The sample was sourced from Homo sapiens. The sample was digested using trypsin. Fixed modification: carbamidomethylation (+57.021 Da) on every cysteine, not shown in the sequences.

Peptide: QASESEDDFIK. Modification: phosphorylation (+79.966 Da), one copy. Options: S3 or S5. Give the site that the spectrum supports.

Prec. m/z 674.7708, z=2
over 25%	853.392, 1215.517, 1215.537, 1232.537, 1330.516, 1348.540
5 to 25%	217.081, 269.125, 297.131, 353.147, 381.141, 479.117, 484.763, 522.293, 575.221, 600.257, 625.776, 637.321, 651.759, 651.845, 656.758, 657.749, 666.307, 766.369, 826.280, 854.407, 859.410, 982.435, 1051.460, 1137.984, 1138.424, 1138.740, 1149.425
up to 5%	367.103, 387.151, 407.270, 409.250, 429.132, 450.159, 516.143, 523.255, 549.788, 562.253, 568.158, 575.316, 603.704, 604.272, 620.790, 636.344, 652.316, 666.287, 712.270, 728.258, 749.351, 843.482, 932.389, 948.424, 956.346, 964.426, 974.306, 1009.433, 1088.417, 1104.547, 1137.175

QAS[+79.9663]ESEDDFIK, with S3 as the site. S3 fits b_3 at 367.103, y_7 at 853.392 and y_8 at 982.435; the alternative, S5, fails to.

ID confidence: 0.99
Matched peaks: [(269.125, "b_3-H3PO4"), (367.103, "b_3"), (407.270, "y_3"), (479.117, "b_4-NH3"), (522.293, "y_4"), (575.221, "y_9^2"), (625.776, "precursor-H3PO4^2"), (637.321, "y_5"), (766.369, "y_6"), (853.392, "y_7"), (964.426, "y_8-H2O"), (982.435, "y_8"), (1051.460, "y_9-H3PO4"), (1149.425, "y_9"), (1348.540, "precursor")]